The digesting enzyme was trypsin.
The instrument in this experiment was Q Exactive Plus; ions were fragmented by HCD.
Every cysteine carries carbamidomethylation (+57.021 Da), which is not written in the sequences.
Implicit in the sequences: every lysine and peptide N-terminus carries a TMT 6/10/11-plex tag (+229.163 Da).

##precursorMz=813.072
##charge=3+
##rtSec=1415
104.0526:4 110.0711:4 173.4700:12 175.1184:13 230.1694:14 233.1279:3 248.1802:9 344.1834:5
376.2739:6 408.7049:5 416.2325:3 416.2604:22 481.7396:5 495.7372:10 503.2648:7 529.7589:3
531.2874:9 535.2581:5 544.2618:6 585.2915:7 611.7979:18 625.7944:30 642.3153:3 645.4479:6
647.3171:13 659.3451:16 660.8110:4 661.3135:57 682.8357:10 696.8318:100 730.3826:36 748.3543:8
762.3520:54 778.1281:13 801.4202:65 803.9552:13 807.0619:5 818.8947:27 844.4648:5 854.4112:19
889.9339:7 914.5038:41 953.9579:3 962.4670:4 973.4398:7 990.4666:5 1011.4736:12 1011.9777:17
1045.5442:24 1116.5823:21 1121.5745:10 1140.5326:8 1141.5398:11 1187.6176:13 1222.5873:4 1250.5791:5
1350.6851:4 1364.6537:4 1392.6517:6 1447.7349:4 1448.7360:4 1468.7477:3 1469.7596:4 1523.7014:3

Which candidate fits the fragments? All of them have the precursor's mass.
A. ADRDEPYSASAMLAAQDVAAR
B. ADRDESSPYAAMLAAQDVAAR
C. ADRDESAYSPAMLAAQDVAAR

B = ADRDESSPYAAMLAAQDVAAR.

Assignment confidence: 0.99
Fragment annotation:
  104.0526 M immonium
  175.1184 y1
  230.1694 cleaved tag
  344.1834 b4^2
  408.7049 b5^2
  416.2325 b2
  416.2604 y4
  495.7372 b7^2
  531.2874 y5
  535.2581 b8-H2O^2
  544.2618 b8^2
  625.7944 b9^2
  642.3153 y6-NH3
  647.3171 internal PYAAML
  659.3451 y6
  661.3135 b10^2
  696.8318 b11^2
  730.3826 y7
  762.3520 b12^2
  801.4202 y8
  807.0619 precursor-H2O^3
  818.8947 b13^2
  854.4112 b14^2
  889.9339 b15^2
  914.5038 y9
  953.9579 b16^2
  962.4670 a7
  973.4398 b7-NH3
  990.4666 b7
  1011.4736 b17^2
  1011.9777 b17^2 M+1
  1045.5442 y10
  1116.5823 y11
  1187.6176 y12
  1222.5873 a9
  1250.5791 b9
  1350.6851 y13
  1364.6537 a11
  1392.6517 b11
  1447.7349 y14
  1448.7360 y14 M+1
  1523.7014 b12